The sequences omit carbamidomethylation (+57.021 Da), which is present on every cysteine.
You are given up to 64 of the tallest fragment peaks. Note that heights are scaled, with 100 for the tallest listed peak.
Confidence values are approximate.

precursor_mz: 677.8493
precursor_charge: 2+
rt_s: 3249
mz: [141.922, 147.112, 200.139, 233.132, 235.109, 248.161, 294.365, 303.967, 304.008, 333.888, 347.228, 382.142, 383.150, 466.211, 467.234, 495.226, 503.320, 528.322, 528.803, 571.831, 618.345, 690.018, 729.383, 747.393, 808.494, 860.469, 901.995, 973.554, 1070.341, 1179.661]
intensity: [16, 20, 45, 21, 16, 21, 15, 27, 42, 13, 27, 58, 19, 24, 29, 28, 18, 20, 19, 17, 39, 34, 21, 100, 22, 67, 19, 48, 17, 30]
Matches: {"YAM[+15.9949]LIEN[+0.9840]GVVTK": "99%"}
Modified residues: oxidation on M3 and deamidation on N7; Precursor mass error: -0.7 ppm; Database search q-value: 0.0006; Taxon: Danio rerio; Precursor neutral mass: 1353.684 Da; Order not fixed by the main ion series: Y1-A2, G8-V9
What each peak is: y1 147.112, y2 248.161, y3 347.228, y5 503.320, y6 618.345, y7 747.393, y8 860.469, y9 973.554, b2 235.109, b3 382.142, b4 495.226, y7-H2O 729.383, a4 467.234

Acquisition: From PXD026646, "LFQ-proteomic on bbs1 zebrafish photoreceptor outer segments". Organism(s): Danio rerio. For digestion, trypsin was used. Measured on Q Exactive HF (HCD).